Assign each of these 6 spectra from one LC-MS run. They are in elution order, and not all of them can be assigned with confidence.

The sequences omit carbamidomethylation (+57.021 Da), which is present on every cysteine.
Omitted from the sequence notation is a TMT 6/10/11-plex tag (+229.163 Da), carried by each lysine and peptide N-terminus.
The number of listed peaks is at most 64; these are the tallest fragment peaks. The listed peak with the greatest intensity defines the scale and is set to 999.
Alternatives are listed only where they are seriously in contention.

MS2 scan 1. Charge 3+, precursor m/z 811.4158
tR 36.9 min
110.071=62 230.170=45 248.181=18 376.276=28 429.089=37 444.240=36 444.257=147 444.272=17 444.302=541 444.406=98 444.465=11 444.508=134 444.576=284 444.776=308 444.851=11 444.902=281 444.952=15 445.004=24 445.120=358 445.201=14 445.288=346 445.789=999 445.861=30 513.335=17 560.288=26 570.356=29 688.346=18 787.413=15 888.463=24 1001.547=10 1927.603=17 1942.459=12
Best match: SQN(+0.98)QVTIHSQDQEHGHK 0.75 / SQ(+0.98)NQVTIHSQDQEHGHK 0.15
Protein's organism: Homo sapiens
Measured neutral mass: 2431.226 Da
Ions assigned, taking the likeliest candidate: 110.071 -> Imm-H; 230.170 -> tag ion; 376.276 -> y1; 513.335 -> y2; 560.288 -> b3; 570.356 -> y3; 688.346 -> b4; 787.413 -> b5; 888.463 -> b6; 1001.547 -> b7

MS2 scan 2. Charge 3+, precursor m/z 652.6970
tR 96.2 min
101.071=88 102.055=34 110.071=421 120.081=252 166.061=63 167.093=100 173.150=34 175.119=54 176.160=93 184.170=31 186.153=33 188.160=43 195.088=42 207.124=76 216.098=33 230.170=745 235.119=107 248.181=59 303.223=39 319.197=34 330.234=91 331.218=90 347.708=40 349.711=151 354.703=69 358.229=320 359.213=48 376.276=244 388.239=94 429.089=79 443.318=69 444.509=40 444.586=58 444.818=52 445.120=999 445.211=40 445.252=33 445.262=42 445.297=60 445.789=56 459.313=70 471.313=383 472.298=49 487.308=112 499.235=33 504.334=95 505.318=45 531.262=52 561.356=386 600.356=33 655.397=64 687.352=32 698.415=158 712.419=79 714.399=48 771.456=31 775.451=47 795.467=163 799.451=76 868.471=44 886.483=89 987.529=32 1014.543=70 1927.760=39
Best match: QLPSGSSQFPHGQK 0.99
Mods: only the fixed ones
Elemental formula: C81[13C]8H140N22[15N]2O25
Protein's organism: Homo sapiens
Measured neutral mass: 1955.069 Da
Termini: one end was not made by the enzyme
Residues the ladder does not order: P3-S4
Ions assigned: 101.071 -> Imm-Q; 110.071 -> Imm-H; 120.081 -> Imm-F; 167.093 -> int(HG-CO); 195.088 -> int(HG); 207.124 -> int(PH-CO); 216.098 -> int(SQ); 230.170 -> tag ion; 235.119 -> int(PH); 330.234 -> a1; 349.711 -> y4++; 358.229 -> b1; 376.276 -> y1; 443.318 -> a2; 471.313 -> b2; 487.308 -> y2-NH3; 504.334 -> y2; 561.356 -> y3; 655.397 -> b4; 698.415 -> y4; 712.419 -> b5; 771.456 -> a6; 795.467 -> y5; 799.451 -> b6; 868.471 -> b7-H2O; 886.483 -> b7; 1014.543 -> b8

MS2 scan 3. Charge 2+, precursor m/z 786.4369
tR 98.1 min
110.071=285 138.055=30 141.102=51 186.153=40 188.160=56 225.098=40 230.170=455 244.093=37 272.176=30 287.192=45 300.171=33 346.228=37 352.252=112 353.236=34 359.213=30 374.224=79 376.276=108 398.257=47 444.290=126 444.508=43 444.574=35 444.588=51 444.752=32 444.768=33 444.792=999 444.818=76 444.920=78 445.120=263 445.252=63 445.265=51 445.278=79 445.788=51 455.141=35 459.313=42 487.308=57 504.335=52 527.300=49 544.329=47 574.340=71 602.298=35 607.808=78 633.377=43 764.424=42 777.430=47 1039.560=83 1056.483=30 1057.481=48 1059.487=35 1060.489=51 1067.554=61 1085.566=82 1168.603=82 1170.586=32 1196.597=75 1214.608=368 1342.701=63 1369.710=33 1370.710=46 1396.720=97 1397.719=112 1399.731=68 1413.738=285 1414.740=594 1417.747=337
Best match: GSISIQTEEK plus a sodium ion in place of a proton (+21.982 Da), site not determined 0.40
Measured neutral mass: 1570.859 Da
Ions assigned: 230.170 -> tag ion; 287.192 -> b1; 346.228 -> a2; 374.224 -> b2; 376.276 -> y1; 459.313 -> a3; 487.308 -> b3; 574.340 -> b4; 777.430 -> precursor-H2O++; 1039.560 -> a8; 1067.554 -> b8; 1085.566 -> y7; 1168.603 -> a9; 1196.597 -> b9

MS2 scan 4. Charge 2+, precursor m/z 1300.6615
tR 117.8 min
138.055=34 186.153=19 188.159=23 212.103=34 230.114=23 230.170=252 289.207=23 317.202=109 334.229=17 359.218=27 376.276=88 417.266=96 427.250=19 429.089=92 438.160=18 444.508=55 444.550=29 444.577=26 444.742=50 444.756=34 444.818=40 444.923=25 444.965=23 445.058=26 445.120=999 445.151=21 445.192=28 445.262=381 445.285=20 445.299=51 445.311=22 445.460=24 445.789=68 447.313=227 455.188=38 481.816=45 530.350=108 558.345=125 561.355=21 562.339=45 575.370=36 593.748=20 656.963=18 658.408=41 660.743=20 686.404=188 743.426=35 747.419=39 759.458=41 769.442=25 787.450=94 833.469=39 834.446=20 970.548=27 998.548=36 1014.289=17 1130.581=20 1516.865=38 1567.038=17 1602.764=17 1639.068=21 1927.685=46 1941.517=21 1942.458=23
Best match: SQIQTPNPNQDQWSGQN(+0.98)AK 0.90
Mods: deamidation on N17
Elemental formula: C105[13C]8H176N30[15N]2O38
Protein's organism: Homo sapiens
Measured neutral mass: 2599.308 Da
Residues the ladder does not order: P6-N7, P8-W13, G15-Q16
Ions assigned: 230.170 -> tag ion; 289.207 -> a1; 317.202 -> b1; 376.276 -> y1; 417.266 -> a2; 427.250 -> b2-H2O; 445.262 -> b2; 447.313 -> y2; 455.188 -> int(PNQD); 530.350 -> a3; 558.345 -> b3; 562.339 -> y3; 658.408 -> a4; 686.404 -> b4; 747.419 -> y5; 759.458 -> a5; 769.442 -> b5-H2O; 787.450 -> b5; 834.446 -> y6; 970.548 -> a7; 998.548 -> b7; 1130.581 -> y8-H2O; 1602.764 -> y12

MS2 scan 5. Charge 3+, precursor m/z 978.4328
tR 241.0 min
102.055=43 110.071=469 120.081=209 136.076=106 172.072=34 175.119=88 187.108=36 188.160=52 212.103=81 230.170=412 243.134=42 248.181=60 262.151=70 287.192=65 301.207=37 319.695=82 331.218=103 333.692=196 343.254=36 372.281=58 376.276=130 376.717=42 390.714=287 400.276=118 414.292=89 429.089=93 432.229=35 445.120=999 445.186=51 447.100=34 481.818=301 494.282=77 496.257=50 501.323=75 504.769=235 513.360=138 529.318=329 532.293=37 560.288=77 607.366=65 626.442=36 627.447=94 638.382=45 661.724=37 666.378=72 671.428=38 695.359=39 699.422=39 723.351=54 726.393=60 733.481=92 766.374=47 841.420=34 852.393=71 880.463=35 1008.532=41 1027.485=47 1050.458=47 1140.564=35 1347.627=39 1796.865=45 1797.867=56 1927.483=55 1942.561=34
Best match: DSQYEM(+15.99)DSEFEGELADDLAGFYR picked at isotope +1 0.85
Mods: oxidation on M6
Elemental formula: C124[13C]4H183N28[15N]O48S
Protein's organism: Homo sapiens
Measured neutral mass: 2932.277 Da (M+1 peak)
Residues the ladder does not order: D1-S2, M6-E13, A15-D16, L18-Y22
Ions assigned: 102.055 -> Imm-E; 120.081 -> Imm-F; 136.076 -> Imm-Y; 175.119 -> y1; 230.170 -> tag ion; 432.229 -> b2; 532.293 -> a3; 560.288 -> b3; 695.359 -> a4; 723.351 -> b4; 726.393 -> y6; 841.420 -> y7; 852.393 -> b5; 1027.485 -> y9; 1050.458 -> b7-CH4SO; 1140.564 -> y10

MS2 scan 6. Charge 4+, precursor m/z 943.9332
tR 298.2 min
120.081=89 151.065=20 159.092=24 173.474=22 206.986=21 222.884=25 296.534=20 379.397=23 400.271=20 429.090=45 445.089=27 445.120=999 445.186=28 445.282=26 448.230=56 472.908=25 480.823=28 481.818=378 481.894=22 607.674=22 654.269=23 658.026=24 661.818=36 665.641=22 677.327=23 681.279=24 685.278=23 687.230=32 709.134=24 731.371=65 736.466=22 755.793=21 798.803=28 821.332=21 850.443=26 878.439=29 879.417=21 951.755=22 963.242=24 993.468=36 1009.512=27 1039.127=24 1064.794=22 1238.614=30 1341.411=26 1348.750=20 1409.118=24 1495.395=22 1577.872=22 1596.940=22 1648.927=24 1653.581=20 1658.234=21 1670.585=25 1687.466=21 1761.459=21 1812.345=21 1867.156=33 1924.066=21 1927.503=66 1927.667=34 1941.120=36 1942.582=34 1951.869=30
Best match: GLCGNFN(+0.98)GDTTDDFTTSMGIAEGTASLFVDSWR 0.40 / GLCGNFNGDTTDDFTTSMGIAEGTASLFVDSWR picked at isotope +1 0.20
Measured neutral mass: 3771.704 Da
Ions assigned, taking the likeliest candidate: 120.081 -> Imm-F; 159.092 -> Imm-W; 448.230 -> y3; 731.371 -> b5; 850.443 -> a6; 878.439 -> b6; 993.468 -> b7; 1009.512 -> y8; 1238.614 -> y11

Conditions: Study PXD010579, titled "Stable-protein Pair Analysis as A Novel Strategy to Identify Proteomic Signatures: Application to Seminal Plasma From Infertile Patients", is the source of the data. The sample was obtained from Homo sapiens. Sample details: material: seminal plasma. Enzyme: trypsin. Fragmentation: HCD; instrument: LTQ Orbitrap Velos.